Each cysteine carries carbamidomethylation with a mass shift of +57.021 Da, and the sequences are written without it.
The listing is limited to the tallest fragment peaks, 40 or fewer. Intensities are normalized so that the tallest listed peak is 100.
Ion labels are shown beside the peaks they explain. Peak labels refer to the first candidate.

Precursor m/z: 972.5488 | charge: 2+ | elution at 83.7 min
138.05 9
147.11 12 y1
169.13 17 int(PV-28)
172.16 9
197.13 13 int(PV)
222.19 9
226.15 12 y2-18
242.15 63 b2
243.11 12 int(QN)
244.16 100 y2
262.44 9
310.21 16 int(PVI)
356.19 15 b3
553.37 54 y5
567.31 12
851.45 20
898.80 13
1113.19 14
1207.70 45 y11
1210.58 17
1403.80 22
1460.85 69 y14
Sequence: IQNQGPVGLQVQEPVIPK (highly likely)
PTMs: none
Elemental formula: C87H146N24O26
Error: -0.5 ppm
Matched intensity: 76%
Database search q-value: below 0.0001
Protein: Uncharacterized protein (MEDL_8037, A0A8S3Q7S3)
Taxon: Mytilus edulis

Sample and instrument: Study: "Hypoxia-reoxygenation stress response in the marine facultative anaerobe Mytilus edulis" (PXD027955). Biological source: Mytilus edulis. Recorded for this sample: material: digestive gland mitochondria; extract: phosphoprotein enrichment; treatment: normoxic control. Digestion: trypsin. Note that the instrument was Q Exactive.